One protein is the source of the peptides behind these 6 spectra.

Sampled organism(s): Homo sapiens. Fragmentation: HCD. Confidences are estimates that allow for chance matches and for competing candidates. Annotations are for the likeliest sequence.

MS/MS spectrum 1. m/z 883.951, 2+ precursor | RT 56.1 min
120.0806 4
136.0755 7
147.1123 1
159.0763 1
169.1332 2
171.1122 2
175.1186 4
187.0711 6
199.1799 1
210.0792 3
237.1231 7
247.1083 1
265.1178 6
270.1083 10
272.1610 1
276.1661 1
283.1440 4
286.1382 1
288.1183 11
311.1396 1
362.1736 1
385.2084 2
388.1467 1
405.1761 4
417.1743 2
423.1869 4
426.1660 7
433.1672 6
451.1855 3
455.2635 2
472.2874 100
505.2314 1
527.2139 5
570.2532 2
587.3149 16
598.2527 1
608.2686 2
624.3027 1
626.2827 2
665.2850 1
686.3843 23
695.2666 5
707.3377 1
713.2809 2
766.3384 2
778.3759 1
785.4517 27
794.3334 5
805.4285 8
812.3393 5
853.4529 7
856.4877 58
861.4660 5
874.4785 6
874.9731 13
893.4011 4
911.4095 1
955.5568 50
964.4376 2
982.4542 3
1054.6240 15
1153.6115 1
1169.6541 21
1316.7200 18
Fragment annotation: {"175.1186": "y1", "276.1661": "y2", "472.2874": "y4", "587.3149": "y5", "686.3843": "y6", "785.4517": "y7", "856.4877": "y8", "955.5568": "y9", "1054.6240": "y10", "1169.6541": "y11", "1316.7200": "y12", "187.0711": "b2", "288.1183": "b3", "451.1855": "b4", "598.2527": "b5", "713.2809": "b6", "812.3393": "b7", "911.4095": "b8", "982.4542": "b9", "455.2635": "y4-NH3", "270.1083": "b3-H2O", "433.1672": "b4-H2O", "695.2666": "b6-H2O", "794.3334": "b7-H2O", "893.4011": "b8-H2O", "964.4376": "b9-H2O", "159.0763": "a2", "423.1869": "a4", "570.2532": "a5", "171.1122": "internal-VA", "237.1231": "internal-TY-CO", "247.1083": "internal-TY-H2O", "265.1178": "internal-TY", "283.1440": "internal-YF-CO", "311.1396": "internal-YF", "362.1736": "internal-FDV", "385.2084": "internal-DVVA", "426.1660": "internal-YFD", "527.2139": "internal-TYFD", "120.0806": "Imm-F", "136.0755": "Imm-Y"}
Peptide matches:
1. GETYFDVVAVVDPVTR: confident

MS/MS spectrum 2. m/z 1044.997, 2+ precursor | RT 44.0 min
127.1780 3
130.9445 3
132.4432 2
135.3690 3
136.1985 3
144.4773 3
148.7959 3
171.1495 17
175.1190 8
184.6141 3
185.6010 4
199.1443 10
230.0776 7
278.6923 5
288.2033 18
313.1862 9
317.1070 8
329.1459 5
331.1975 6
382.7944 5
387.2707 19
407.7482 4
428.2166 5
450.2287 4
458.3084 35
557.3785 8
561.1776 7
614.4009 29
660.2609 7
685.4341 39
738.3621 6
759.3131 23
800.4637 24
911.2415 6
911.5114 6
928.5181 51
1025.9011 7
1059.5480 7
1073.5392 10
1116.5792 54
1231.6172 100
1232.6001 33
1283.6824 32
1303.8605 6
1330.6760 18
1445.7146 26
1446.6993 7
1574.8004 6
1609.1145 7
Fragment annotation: {"175.1190": "y1", "288.2033": "y2", "387.2707": "y3", "458.3084": "y4", "557.3785": "y5", "614.4009": "y6", "685.4341": "y7", "800.4637": "y8", "928.5181": "y9", "1059.5480": "y10", "1116.5792": "y11", "1231.6172": "y12", "1330.6760": "y13", "1445.7146": "y14", "199.1443": "b2", "313.1862": "b3", "428.2166": "b4", "759.3131": "b7", "171.1495": "a2", "230.0776": "internal-ND", "317.1070": "internal-NDS", "329.1459": "internal-VND"}
Peptide matches:
1. VVNDSEDVDGMQDAGVAVLR: confident

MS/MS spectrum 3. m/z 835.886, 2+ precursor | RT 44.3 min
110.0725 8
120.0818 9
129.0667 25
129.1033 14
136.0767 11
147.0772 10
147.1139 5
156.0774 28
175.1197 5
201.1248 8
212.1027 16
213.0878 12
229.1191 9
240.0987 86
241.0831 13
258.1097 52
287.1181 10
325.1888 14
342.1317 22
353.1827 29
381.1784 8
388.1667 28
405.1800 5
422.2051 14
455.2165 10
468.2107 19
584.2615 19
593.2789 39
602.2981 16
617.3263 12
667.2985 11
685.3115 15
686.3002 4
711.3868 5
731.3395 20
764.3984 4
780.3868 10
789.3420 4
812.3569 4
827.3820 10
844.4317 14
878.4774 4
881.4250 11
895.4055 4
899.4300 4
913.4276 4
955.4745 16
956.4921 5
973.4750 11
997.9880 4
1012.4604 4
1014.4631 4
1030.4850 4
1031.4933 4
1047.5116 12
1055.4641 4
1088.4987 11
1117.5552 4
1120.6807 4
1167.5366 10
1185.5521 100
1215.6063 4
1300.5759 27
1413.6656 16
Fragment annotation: {"156.0774": "y1", "287.1181": "y2", "388.1667": "y3", "602.2981": "y5", "731.3395": "y6", "844.4317": "y7", "973.4750": "y8", "1088.4987": "y9", "1185.5521": "y10", "593.2789": "y10^2", "1300.5759": "y11", "1413.6656": "y12", "258.1097": "b2", "1167.5366": "y10-H2O", "240.0987": "b2-H2O", "241.0831": "b2-NH3", "353.1827": "b3-H2O", "468.2107": "b4-H2O", "827.3820": "precursor-NH3^2", "201.1248": "internal-LD-CO", "213.0878": "internal-DP", "229.1191": "internal-LD", "342.1317": "internal-PDE", "455.2165": "internal-PDEL", "584.2615": "internal-PDELE", "685.3115": "internal-PDELET", "110.0725": "Imm-H"}
Peptide matches:
1. EQLDPDELETITMH: confident

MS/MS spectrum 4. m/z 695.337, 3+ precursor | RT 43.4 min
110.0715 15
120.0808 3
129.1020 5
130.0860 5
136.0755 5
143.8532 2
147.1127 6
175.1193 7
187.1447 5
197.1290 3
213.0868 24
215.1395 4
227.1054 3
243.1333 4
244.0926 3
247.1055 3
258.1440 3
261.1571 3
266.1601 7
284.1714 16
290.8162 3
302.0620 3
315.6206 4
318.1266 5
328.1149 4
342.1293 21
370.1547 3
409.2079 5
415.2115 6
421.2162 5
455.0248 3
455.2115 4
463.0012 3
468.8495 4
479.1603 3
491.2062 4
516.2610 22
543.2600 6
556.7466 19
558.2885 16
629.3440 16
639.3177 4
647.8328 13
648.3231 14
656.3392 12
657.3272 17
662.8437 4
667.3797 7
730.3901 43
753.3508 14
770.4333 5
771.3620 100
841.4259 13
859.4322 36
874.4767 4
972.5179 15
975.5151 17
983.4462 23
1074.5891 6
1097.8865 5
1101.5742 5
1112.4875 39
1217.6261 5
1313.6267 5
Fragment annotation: {"147.1127": "y1", "284.1714": "y2", "415.2115": "y3", "516.2610": "y4", "629.3440": "y5", "730.3901": "y6", "859.4322": "y7", "972.5179": "y8", "1101.5742": "y9", "1313.6267": "y11", "657.3272": "y11^2", "543.2600": "b4", "656.3392": "b5", "771.3620": "b6", "983.4462": "b8", "1112.4875": "b9", "556.7466": "b9^2", "129.1020": "y1-H2O", "130.0860": "y1-NH3", "266.1601": "y2-H2O", "841.4259": "y7-H2O", "421.2162": "y7-H2O^2", "648.3231": "y11-H2O^2", "639.3177": "b5-NH3", "753.3508": "b6-H2O", "187.1447": "internal-TI-CO", "197.1290": "internal-TI-H2O", "213.0868": "internal-DP", "215.1395": "internal-TI", "243.1333": "internal-EL", "328.1149": "internal-DPD", "342.1293": "internal-PDE", "370.1547": "internal-TMH", "455.2115": "internal-PDEL", "110.0715": "Imm-H"}
Peptide matches:
1. EREQLDPDELETITMHK: confident

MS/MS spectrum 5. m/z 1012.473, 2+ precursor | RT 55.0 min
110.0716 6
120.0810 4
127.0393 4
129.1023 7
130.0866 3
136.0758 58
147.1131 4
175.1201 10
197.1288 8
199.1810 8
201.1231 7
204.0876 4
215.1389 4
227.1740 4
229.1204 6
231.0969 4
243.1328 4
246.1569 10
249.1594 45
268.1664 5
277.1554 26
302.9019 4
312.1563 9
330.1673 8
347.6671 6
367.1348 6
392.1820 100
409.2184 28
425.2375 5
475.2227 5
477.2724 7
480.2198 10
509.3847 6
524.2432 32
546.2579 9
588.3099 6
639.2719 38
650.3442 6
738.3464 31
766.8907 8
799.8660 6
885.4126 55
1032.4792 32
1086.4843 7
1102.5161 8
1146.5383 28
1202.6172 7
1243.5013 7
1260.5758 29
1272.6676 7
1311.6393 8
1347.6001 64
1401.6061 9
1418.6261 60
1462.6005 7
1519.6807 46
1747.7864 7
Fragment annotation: {"175.1201": "y1", "246.1569": "y2", "409.2184": "y3", "524.2432": "y4", "639.2719": "y5", "738.3464": "y6", "885.4126": "y7", "1032.4792": "y8", "1146.5383": "y9", "1260.5758": "y10", "1347.6001": "y11", "1418.6261": "y12", "1519.6807": "y13", "1747.7864": "y15", "277.1554": "b2", "392.1820": "b3", "1401.6061": "y12-NH3", "588.3099": "b5-H2O", "249.1594": "a2", "197.1288": "internal-LT-H2O", "201.1231": "internal-LD-CO", "215.1389": "internal-LT", "229.1204": "internal-LD", "312.1563": "internal-DLT-H2O", "330.1673": "internal-DLT", "120.0810": "Imm-F", "136.0758": "Imm-Y"}
Peptide matches:
1. YLDLTASNNFFVDDYAR: confident

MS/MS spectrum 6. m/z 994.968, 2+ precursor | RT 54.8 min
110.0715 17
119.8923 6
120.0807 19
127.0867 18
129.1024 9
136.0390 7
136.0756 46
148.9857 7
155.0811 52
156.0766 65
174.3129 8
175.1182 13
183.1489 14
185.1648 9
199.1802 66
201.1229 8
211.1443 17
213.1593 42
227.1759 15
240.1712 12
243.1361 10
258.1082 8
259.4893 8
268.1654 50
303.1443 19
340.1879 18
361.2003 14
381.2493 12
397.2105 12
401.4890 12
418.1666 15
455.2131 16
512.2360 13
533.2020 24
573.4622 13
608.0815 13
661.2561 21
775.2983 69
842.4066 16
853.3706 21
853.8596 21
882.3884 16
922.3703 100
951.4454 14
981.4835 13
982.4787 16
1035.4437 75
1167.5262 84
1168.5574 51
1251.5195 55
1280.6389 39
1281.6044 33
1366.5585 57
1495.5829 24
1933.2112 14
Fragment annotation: {"156.0766": "y1", "303.1443": "y2", "418.1666": "y3", "533.2020": "y4", "661.2561": "y5", "775.2983": "y6", "922.3703": "y7", "1035.4437": "y8", "1251.5195": "y10", "1366.5585": "y11", "1495.5829": "y12", "853.3706": "y14^2", "227.1759": "b2", "381.2493": "b4", "199.1802": "a2", "127.0867": "internal-GP-CO", "155.0811": "internal-GP", "183.1489": "internal-PL-CO", "211.1443": "internal-PL", "268.1654": "internal-IGP", "340.1879": "internal-PLE", "397.2105": "internal-GPLE", "455.2131": "internal-PLED", "110.0715": "Imm-H", "120.0807": "Imm-F"}
Peptide matches:
1. IIGPLEDSELFNQDDFH: confident

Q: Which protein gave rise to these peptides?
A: UDP-glucose:glycoprotein glucosyltransferase 1 (UGGT1, Q9NYU2).